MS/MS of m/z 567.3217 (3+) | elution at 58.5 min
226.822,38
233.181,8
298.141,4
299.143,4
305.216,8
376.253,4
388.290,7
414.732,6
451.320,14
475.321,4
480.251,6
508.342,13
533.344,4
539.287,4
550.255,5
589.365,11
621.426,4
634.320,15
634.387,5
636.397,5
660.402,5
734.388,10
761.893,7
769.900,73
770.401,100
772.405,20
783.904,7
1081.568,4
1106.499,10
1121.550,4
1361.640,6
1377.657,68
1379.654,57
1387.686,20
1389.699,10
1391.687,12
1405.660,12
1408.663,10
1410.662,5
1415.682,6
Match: (+304.21)-AVNAQC(+57.02)MIGK(+304.21)
Posterior probability: 0.90
Monoisotopic mass: 1698.9406 Da | Share of listed intensity explained: 10% | From protein: Uncharacterized protein (Bd1906, Q6MLU8) | Protein's organism: Bdellovibrio bacteriovorus
Peak labels: {"451.32": "y1", "508.34": "y2", "589.37": "b3", "305.22": "intact tag", "660.40": "b4", "376.25": "b1", "475.32": "b2", "621.43": "y3"}

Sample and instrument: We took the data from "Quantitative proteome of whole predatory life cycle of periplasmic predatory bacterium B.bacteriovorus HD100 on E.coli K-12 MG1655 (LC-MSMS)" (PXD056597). The biological source of the sample is Bdellovibrio bacteriovorus HD100. The protease used was trypsin. The experiment used Orbitrap Fusion Lumos as its mass spectrometer.